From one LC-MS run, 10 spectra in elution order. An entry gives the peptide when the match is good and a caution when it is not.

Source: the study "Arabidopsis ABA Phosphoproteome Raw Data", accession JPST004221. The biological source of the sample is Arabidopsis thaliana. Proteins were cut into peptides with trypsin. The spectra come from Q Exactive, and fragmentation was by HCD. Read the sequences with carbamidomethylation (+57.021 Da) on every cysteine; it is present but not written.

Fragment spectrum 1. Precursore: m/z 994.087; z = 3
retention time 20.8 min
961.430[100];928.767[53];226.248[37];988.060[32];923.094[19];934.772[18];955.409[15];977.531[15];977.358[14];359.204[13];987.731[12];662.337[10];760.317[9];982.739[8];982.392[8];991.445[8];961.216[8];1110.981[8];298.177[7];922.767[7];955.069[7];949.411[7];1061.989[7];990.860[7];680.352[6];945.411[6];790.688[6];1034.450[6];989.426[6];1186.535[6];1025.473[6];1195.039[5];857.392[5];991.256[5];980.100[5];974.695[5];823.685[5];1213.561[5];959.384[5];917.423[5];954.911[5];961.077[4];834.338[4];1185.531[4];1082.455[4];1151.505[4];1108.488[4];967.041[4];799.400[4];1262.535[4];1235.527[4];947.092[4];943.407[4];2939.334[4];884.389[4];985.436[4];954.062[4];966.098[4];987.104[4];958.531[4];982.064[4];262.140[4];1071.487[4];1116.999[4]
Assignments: 298.177 (b3-H2O), 359.204 (y3), 662.337 (y6-H3PO4), 760.317 (y6), 799.400 (y7-H3PO4), 834.338 (b7), 961.430 (parent-H3PO4+++), 1034.450 (y8), 1061.989 (b18-H3PO4++), 1110.981 (b18++), 1262.535 (b21-H3PO4++)
Suggested sequence: LTTVHS(ph)DNNNRNEFSHHHPHS(ph)PSR
Reliability: long shot
Alternative assignments: LT(ph)TVHSDNNNRNEFSHHHPHS(ph)PSR [long shot]; LTT(ph)VHSDNNNRNEFSHHHPHS(ph)PSR [long shot]
Same sequence; the site is what is uncertain.

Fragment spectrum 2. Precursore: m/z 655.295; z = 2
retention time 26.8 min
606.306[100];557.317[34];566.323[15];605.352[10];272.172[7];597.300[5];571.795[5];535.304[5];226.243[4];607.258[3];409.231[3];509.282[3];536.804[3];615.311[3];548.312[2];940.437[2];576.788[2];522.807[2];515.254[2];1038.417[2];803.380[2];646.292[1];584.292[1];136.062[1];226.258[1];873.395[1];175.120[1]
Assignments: 175.120 (y1), 272.172 (y2), 409.231 (y3), 515.254 (y8++), 522.807 (y9-H3PO4++), 571.795 (y9++), 605.352 (y5), 606.306 (parent-H3PO4++), 607.258 (b5-H3PO4), 646.292 (parent-H2O++), 803.380 (b7-H3PO4), 873.395 (y7), 940.437 (b8-H3PO4), 1038.417 (b8)
Suggested sequence: S(ph)LRTS(ph)PVHPR
Reliability: very likely
Alternative assignments: S(ph)LRT(ph)SPVHPR [long shot]
Same sequence; the site is what is uncertain.
Matched intensity: 64%

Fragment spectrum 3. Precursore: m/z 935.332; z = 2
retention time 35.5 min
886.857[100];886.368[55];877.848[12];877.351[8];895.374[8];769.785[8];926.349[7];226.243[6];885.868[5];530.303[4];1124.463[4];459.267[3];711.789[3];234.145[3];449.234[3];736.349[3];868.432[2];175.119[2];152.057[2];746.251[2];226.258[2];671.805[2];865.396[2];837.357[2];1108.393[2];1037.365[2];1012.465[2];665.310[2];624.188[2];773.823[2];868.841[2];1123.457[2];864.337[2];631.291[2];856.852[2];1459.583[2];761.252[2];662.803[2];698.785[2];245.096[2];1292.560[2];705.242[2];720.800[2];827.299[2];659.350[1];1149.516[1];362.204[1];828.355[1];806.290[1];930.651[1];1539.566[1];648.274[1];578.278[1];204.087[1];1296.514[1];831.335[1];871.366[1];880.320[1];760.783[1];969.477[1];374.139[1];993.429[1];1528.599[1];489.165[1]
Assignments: 175.119 (y1), 459.267 (y5), 530.303 (y6), 659.350 (y7), 705.242 (b6), 720.800 (y14-H3PO4++), 760.783 (y14-H2O++), 769.785 (y14++), 806.290 (b7), 827.299 (y15++)
Suggested sequence: SEDPM(ox)ETS(ph)S(ph)AEAGGGIR
Reliability: likely
Alternative assignments: SEDPM(ox)ET(ph)SS(ph)AEAGGGIR [long shot]; SEDPM(ox)ET(ph)S(ph)SAEAGGGIR [long shot]
Same sequence; the site is what is uncertain.

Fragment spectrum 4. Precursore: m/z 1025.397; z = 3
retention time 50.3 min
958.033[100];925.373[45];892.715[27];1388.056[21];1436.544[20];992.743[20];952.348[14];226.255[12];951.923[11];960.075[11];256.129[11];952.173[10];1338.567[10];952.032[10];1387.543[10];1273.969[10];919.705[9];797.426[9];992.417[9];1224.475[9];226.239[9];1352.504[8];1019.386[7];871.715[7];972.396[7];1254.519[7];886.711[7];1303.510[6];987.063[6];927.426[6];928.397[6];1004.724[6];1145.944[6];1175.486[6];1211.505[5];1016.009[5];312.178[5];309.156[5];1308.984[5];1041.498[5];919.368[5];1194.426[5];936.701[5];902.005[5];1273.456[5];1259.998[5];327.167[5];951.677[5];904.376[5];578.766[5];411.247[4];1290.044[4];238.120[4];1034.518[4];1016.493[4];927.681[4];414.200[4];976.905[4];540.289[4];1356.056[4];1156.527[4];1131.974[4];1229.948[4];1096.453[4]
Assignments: 238.120 (internal-PAS-H2O), 256.129 (internal-PAS), 312.178 (y2), 327.167 (internal-PASA), 411.247 (y3), 414.200 (internal-PASAS), 540.289 (y4), 578.766 (y9++), 797.426 (y6), 958.033 (y24+++), 992.743 (parent-H3PO4+++), 1019.386 (parent-H2O+++), 1041.498 (y8), 1156.527 (y9), 1194.426 (y18++), 1224.475 (y20-H3PO4++), 1229.948 (y19++), 1254.519 (y10-NH3), 1259.998 (y21-H3PO4++), 1273.456 (y20++), 1303.510 (y22-H3PO4++), 1308.984 (y21++), 1352.504 (y22++), 1436.544 (y24++)
Suggested sequence: TTPASASASYFHTM(ox)S(ph)S(ph)DDEDEKEVHR
Reliability: long shot
Alternative assignments: TTPASASAS(ph)YFHTM(ox)S(ph)SDDEDEKEVHR [long shot]; TTPASASAS(ph)YFHTM(ox)SS(ph)DDEDEKEVHR [long shot]; TTPASASASYFHT(ph)M(ox)SS(ph)DDEDEKEVHR [long shot]
Same sequence; the site is what is uncertain.

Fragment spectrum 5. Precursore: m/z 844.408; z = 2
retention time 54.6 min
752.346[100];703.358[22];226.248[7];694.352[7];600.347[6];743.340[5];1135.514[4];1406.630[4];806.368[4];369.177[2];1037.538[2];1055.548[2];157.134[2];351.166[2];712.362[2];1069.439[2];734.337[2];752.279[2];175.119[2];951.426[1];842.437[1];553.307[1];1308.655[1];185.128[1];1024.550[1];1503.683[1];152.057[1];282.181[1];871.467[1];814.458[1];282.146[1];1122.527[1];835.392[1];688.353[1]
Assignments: 157.134 (a2), 175.119 (y1), 185.128 (b2), 282.146 (internal-PPS), 282.181 (b3), 369.177 (internal-PPSS), 600.347 (y5), 703.358 (y14-H3PO4++), 743.340 (y14-H2O++), 752.346 (y14++), 951.426 (y8), 1037.538 (y10-H3PO4), 1135.514 (y10), 1308.655 (y13-H3PO4), 1406.630 (y13), 1503.683 (y14)
Suggested sequence: ALPPSSPSPSS(ph)PSLQR
Reliability: toss-up
Alternative assignments: ALPPSSPS(ph)PSSPSLQR [long shot]; ALPPSSPSPS(ph)SPSLQR [long shot]
Same sequence; the site is what is uncertain.

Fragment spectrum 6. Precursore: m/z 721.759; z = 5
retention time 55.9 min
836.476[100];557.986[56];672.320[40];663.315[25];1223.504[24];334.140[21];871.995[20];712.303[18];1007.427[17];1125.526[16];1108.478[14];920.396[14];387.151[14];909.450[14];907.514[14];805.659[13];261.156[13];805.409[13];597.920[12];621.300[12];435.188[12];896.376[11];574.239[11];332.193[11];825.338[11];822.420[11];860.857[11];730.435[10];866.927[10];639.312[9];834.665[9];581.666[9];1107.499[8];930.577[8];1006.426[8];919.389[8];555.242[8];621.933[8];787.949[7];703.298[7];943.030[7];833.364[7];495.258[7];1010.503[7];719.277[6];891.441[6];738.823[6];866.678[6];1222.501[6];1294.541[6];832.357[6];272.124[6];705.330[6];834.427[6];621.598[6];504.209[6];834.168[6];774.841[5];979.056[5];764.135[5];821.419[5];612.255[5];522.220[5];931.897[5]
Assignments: 272.124 (b3), 387.151 (b4), 555.242 (b6), 557.986 (y17+++), 581.666 (y18+++), 730.435 (y15++), 787.949 (y16++), 825.338 (b17++), 836.476 (y17++), 860.857 (b18++), 871.995 (y18++), 896.376 (b19++), 907.514 (y19++), 930.577 (y9), 931.897 (b20++), 943.030 (y20++), 1007.427 (b22-NH3++)
Suggested sequence: AAEDPAPASSSSKDS(ph)PAAAAAPDGATATKPKPPPIGPK
Reliability: toss-up
Alternative assignments: AAEDPAPASS(ph)SSKDSPAAAAAPDGATATKPKPPPIGPK [long shot]; AAEDPAPAS(ph)SSSKDSPAAAAAPDGATATKPKPPPIGPK [long shot]; AAEDPAPASSS(ph)SKDSPAAAAAPDGATATKPKPPPIGPK [long shot]
Same sequence; the site is what is uncertain.

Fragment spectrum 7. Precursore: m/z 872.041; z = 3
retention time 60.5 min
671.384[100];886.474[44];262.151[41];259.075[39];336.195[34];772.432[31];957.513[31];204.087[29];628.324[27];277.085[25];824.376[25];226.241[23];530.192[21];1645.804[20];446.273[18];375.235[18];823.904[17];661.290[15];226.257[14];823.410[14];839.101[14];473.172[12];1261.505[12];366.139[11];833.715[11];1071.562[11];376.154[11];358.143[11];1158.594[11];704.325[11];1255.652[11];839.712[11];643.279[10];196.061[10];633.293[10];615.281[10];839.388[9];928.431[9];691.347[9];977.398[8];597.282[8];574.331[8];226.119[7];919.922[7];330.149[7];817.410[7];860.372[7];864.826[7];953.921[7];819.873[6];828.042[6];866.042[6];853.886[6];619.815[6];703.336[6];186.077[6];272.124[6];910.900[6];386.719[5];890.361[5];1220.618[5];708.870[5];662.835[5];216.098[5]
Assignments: 216.098 (internal-NT), 226.119 (internal-PQ), 259.075 (b2-H2O), 262.151 (y2), 272.124 (internal-VDG), 277.085 (b2), 336.195 (y6++), 358.143 (b3-H2O), 375.235 (y3), 376.154 (b3), 386.719 (y7++), 446.273 (y4), 473.172 (b4-H2O), 530.192 (b5-H2O), 574.331 (y5), 619.815 (y12-NH3++), 628.324 (y12++), 633.293 (a6), 643.279 (b6-H2O), 661.290 (b6), 662.835 (y13-H3PO4++), 671.384 (y6), 691.347 (y14-H3PO4++), 772.432 (y7), 839.388 (parent-H3PO4+++), 853.886 (y17-H2O++), 866.042 (parent-H2O+++), 886.474 (y8), 890.361 (b8), 910.900 (y18-H2O++), 928.431 (y19-H3PO4++), 957.513 (y9), 977.398 (b9), 1071.562 (y10), 1158.594 (y11), 1261.505 (b13-H3PO4)
Suggested sequence: EM(ox)VDGIDNSGTGS(ph)PSNANTPQALSR
Reliability: near certain
Alternative assignments: none
Matched intensity: 67%

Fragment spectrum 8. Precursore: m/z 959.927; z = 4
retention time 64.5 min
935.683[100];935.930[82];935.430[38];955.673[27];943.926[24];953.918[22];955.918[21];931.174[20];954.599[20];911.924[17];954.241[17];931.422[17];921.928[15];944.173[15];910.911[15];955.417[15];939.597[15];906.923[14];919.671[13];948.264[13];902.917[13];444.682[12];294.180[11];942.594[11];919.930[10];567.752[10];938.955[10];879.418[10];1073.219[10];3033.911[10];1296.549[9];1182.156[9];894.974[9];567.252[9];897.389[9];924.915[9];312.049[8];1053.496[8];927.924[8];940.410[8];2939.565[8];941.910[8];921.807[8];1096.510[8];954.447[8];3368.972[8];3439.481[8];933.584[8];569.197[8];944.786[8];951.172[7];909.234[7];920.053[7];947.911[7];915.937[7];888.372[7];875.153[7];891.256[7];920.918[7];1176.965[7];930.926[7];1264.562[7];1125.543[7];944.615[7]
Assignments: 294.180 (y2), 444.682 (b8-H2O++), 567.252 (b10++), 567.752 (b10++ iso1), 569.197 (b5), 888.372 (b8-H2O), 897.389 (b16++), 921.928 (y16-CH4SO++), 935.430 (parent-H3PO4++++), 935.683 (parent-H3PO4++++ iso1), 935.930 (parent-H3PO4++++ iso2), 943.926 (parent-CH4SO++++), 944.173 (parent-CH4SO++++ iso1), 953.918 (y16++), 955.417 (parent-H2O++++), 955.673 (parent-NH3++++), 955.918 (parent-NH3++++ iso1)
Suggested sequence: KGS(ph)TDHLSINIDSESEHLM(ox)NNNETDEDKGHVFK
Reliability: toss-up
Alternative assignments: KGST(ph)DHLSINIDSESEHLM(ox)NNNETDEDKGHVFK [long shot]; KGSTDHLS(ph)INIDSESEHLM(ox)NNNETDEDKGHVFK [long shot]
Same sequence; the site is what is uncertain.

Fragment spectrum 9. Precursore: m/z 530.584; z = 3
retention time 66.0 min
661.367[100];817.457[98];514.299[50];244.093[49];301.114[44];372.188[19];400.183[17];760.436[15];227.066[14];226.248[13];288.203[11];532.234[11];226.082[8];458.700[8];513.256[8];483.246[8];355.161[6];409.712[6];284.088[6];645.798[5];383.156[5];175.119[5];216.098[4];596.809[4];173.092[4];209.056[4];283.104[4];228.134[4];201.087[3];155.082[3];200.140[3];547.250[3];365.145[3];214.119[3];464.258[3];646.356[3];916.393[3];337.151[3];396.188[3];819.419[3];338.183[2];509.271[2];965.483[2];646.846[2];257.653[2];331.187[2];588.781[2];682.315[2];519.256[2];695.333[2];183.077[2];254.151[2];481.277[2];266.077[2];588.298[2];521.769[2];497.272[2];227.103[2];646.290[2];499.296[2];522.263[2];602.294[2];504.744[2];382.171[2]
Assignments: 173.092 (a2), 175.119 (y1), 183.077 (b2-H2O), 201.087 (b2), 338.183 (y2), 396.188 (b4-H2O), 409.712 (y7-H3PO4++), 458.700 (y7++), 483.246 (y8-H3PO4++), 509.271 (b5-H2O), 532.234 (y8++), 588.781 (y9++), 596.809 (y10-H3PO4++), 645.798 (y10++), 695.333 (y11++), 916.393 (y7), 965.483 (y8-H3PO4)
Suggested sequence: EAVNIFPEKGS(ph)YR
Reliability: near certain
Alternative assignments: none
Matched intensity: 12%
Probably co-isolated: DQGVFPEIR, 2+, precursor 530.78. Ions: 244.093 (b2), 288.203 (y2), 301.114 (b3), 400.183 (b4), 514.299 (y4), 547.250 (b5), 661.367 (y5), 760.436 (y6), 817.457 (y7)

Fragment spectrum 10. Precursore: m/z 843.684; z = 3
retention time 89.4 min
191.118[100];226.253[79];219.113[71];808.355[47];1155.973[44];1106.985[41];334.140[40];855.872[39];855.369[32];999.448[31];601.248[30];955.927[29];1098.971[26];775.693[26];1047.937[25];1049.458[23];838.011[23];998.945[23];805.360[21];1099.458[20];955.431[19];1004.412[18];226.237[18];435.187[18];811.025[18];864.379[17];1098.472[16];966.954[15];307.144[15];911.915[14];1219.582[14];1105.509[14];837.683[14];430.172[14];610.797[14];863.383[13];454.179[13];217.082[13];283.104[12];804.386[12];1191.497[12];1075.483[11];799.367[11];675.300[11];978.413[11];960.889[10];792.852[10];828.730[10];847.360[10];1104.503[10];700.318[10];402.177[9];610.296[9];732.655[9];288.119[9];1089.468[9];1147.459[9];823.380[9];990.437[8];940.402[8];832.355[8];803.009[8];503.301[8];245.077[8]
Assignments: 191.118 (a2), 217.082 (internal-DT), 219.113 (b2), 245.077 (internal-ED), 288.119 (internal-ADT), 307.144 (y2), 334.140 (b3), 435.187 (b4), 454.179 (y3), 601.248 (y4), 675.300 (y10++), 700.318 (y5), 811.025 (parent-H3PO4+++), 837.683 (parent-H2O+++), 838.011 (parent-NH3+++), 855.369 (y14-H3PO4++), 855.872 (y14-H3PO4++ iso1), 863.383 (y6), 911.915 (y15-H3PO4++), 955.431 (y16-H3PO4++), 955.927 (y16-H3PO4++ iso1), 960.889 (y15++), 978.413 (y7), 998.945 (y17-H3PO4++), 999.448 (y17-H3PO4++ iso1), 1004.412 (y16++), 1047.937 (y17++), 1049.458 (y18-H3PO4++), 1098.472 (y18++), 1098.971 (y18++ iso1), 1106.985 (y19-H3PO4++), 1147.459 (y19-NH3++), 1155.973 (y19++), 1191.497 (y20++)
Suggested sequence: FADTSSLGS(ph)YANKEDYVFM(ox)CK
Reliability: very likely
Alternative assignments: none
Matched intensity: 64%